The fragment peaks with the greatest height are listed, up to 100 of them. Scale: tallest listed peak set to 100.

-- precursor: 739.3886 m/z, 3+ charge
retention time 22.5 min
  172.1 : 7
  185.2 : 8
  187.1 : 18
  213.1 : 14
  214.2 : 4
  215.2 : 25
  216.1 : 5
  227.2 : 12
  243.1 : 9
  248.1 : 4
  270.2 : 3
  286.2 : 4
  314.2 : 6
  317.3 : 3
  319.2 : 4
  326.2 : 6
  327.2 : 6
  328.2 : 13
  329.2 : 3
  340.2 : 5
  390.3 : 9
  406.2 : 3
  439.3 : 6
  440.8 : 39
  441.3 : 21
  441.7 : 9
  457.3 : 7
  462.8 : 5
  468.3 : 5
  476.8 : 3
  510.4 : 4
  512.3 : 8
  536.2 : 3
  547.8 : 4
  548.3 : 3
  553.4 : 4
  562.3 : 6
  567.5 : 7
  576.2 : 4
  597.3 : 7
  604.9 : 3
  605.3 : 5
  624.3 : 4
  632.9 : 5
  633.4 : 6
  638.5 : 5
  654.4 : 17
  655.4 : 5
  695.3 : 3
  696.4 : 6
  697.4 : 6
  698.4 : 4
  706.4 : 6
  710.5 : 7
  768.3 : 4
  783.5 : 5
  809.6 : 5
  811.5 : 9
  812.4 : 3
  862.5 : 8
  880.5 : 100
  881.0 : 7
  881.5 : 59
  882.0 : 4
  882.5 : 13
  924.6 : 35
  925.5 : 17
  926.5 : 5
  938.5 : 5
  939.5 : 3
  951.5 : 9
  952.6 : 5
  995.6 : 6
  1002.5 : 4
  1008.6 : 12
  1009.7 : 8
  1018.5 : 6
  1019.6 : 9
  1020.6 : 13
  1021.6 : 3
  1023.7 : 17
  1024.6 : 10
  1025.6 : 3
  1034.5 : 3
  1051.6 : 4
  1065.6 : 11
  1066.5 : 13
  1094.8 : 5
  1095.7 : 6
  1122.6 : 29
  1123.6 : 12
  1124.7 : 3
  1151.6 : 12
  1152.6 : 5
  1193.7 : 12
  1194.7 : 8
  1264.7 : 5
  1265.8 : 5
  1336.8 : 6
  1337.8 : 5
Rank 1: DVIEKPEIVAGGGAPETYAATK (99%)
Calculated monoisotopic mass: 2215.1372 Da
Error: +3.0 ppm
Intensity explained: 56%
Cleavages seen: 17 of 21
Neutral mass: 2215.144 Da
Stretches of unproven order: D1-V2, K5-E7, T21-K22
What each peak is: {"a2": 187.1, "b2": 215.2, "y2": 248.1, "y3": 319.2, "b3": 328.2, "y4": 390.3, "b4-H2O": 439.3, "y8^2+": 440.8, "b4": 457.3, "b9^2+": 512.3, "y5": 553.4, "y13^2+": 597.3, "b12^2+": 604.9, "b13^2+": 633.4, "y6": 654.4, "y6 isotope": 655.4, "y7": 783.5, "b7": 811.5, "b7 isotope": 812.4, "y8-H2O": 862.5, "y8": 880.5, "b8": 924.6, "b8 isotope": 925.5, "y9": 951.5, "y9 isotope": 952.6, "y10": 1008.6, "y10 isotope": 1009.7, "b9": 1023.7, "b9 isotope": 1024.6, "y11": 1065.6, "b10": 1094.8, "y12": 1122.6, "y12 isotope": 1123.6, "b11": 1151.6, "b11 isotope": 1152.6, "y13": 1193.7, "y13 isotope": 1194.7, "b13": 1265.8, "b14": 1336.8, "b14 isotope": 1337.8}

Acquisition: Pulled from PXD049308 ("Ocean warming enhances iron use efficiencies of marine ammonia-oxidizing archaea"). Source organism: Nitrosopumilus maritimus SCM1. Sample conditions: strain: SCM1; material: whole cells; medium: trace metal clean medium with 1 mM ammonia. The protein sample was treated with trypsin for digestion. Spectrometer: Orbitrap Fusion. MS2 resolution: low (0.5 m/z tolerance).